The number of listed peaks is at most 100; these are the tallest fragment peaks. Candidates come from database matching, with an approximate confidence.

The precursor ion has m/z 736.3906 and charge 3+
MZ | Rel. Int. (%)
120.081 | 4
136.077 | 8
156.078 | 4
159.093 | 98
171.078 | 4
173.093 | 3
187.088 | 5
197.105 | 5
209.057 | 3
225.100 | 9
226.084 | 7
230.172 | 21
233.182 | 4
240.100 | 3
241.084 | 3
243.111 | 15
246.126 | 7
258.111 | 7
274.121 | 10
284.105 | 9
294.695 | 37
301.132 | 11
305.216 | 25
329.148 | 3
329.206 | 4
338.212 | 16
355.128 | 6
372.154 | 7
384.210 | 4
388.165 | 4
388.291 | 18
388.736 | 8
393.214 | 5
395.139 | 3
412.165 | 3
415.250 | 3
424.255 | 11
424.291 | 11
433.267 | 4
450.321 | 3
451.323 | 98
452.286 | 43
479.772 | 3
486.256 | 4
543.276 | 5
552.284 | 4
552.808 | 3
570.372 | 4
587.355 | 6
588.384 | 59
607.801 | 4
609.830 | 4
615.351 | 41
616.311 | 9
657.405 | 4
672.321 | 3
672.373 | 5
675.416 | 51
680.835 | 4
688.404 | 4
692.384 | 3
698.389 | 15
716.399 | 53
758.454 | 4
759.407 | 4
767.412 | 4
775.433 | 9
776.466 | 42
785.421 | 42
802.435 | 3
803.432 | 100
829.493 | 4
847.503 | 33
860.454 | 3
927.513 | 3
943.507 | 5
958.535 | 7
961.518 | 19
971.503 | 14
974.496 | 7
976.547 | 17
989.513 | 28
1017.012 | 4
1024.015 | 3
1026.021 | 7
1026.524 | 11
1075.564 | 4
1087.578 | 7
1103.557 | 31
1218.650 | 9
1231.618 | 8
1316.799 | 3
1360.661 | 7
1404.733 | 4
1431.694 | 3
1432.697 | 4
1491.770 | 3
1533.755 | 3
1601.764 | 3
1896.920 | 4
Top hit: (tmtpro)-FYTSWNQEATSHK(tmtpro)
Conf.: near certain
Molecular formula: C88[13C]14H149N21[15N]4O29
Theoretical neutral mass: 2206.1304 Da
Explained intensity: 84%
Backbone bonds with an ion: 12 of 12
Protein match: Sacsin (Sacs, Q9JLC8)
Position in protein: 4400-4412
Order taken from the database: none
Peaks accounted for:
803.432: b4
451.323: y1
159.093: immonium W
588.384: y2
716.399: b3
675.416: y3
452.286: b1
785.421: b4-H2O
776.466: y4
615.351: b2
294.695: y2++
847.503: y5
1103.557: b6
989.513: b5
305.216: tag ion
961.518: a5
976.547: y6
338.212: y3++
243.111: int(NQ)
698.389: b3-H2O
971.503: b5-H2O
424.291: a1
301.132: int(WN)
424.255: y5++
274.121: int(SW)
225.100: int(SH)
1218.650: y8
775.433: a4
388.736: y4++
136.077: immonium Y
1231.618: b7
258.111: int(QE)
958.535: y6-H2O
1360.661: b8
1087.578: y7-NH3
246.126: int(SW-CO)
372.154: int(NQE)
587.355: a2
197.105: int(SH-CO)
688.404: a3
1075.564: a6
1432.697: b9 iso1
120.081: immonium F
329.206: y3-H2O++
657.405: y3-H2O
758.454: y4-H2O
609.830: y8++
829.493: y5-H2O
570.372: y2-H2O
1404.733: y9
388.165: int(SWN)
329.148: int(QEA)
240.100: int(QE-H2O)
415.250: y5-H2O++
1601.764: b11-H2O
1491.770: y10
173.093: int(AT)
479.772: y6-H2O++
1431.694: b9
552.808: y7++

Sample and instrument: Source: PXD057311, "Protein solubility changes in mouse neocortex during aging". The sample was taken from Mus musculus. Conditions of this sample: run type: fraction series; material: neocortex; fraction: basic pH fraction 20. The peptides come from proteins digested with trypsin. Peptides were fragmented with HCD and the spectra were recorded on Orbitrap Exploris 480.